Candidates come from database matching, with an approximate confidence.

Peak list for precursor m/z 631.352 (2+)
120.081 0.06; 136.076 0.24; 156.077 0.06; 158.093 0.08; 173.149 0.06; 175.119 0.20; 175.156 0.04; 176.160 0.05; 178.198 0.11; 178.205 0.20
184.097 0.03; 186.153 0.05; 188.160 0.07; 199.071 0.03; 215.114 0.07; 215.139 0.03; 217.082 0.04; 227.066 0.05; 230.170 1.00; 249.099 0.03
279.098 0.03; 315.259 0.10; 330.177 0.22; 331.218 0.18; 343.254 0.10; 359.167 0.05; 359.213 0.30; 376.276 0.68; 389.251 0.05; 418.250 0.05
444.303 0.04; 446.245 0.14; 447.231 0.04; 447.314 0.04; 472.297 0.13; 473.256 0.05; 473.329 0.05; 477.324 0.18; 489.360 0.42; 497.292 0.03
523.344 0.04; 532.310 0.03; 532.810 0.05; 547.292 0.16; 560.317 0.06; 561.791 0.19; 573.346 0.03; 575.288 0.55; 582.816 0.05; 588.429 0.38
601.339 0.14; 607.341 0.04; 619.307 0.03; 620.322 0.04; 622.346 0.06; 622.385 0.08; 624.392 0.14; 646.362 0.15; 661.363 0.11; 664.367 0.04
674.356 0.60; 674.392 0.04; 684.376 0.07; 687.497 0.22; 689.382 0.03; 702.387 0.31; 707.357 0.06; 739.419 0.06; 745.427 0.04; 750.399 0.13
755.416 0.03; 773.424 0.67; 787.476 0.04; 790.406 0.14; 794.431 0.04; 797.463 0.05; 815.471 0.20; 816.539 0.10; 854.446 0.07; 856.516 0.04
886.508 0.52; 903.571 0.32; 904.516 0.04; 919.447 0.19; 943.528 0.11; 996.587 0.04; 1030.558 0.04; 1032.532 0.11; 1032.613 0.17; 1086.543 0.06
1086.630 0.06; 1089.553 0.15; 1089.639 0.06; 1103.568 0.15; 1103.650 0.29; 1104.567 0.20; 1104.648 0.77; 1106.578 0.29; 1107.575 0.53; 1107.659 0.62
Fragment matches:
y1 +R 175.119
y5 447.231
y6 +I 560.317
y7 +T 661.363
y8 +E 790.406
y9 +E 919.447
b1 +[+229.1629]-L 343.254
b2 +E 472.297
b3 +E 601.339
b4 +T 702.387
b5 +I 815.471
b6 +A 886.508
b7 +G 943.528
b8 +S 1030.558
y1-NH3 158.093
y2-NH3 215.114
y4-NH3 359.167
b4-H2O 684.376
b5-H2O 797.463
a1 315.259
a2 444.303
a3 573.346
a4 674.392
a5 787.476
p-H2O²⁺ 622.346
tag ion 230.170
Sequences that fit:
  [+229.1629]-LEETIAGSGR: very strong, 99%
Mods: a TMT 6/10/11-plex tag on the N-terminus
Chemical formula: C50[13C]4H93N14[15N]O19
Monoisotopic mass: 1260.6877 Da
Matched intensity: 25%
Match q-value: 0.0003
Observed mass: 1260.689 Da
Order not fixed by the main ion series: none

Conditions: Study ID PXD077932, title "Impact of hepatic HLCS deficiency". In terms of species, the sample is from Mus musculus. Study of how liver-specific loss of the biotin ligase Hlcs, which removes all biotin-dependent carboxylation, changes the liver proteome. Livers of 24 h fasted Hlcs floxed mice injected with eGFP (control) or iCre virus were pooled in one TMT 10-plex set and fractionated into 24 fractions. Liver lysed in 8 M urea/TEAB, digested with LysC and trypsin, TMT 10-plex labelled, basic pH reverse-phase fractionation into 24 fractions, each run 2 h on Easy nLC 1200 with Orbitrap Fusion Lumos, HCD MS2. Sample details: run type: fraction series; material: liver; genotype: Hlcs floxed; time: 24 h fasted; tmt mix: eGFP-injected control and iCre-injected Hlcs liver knockout; fraction: 16. Digestion protease: trypsin. The fragmentation method was HCD, and the measurements were made on Orbitrap Fusion Lumos.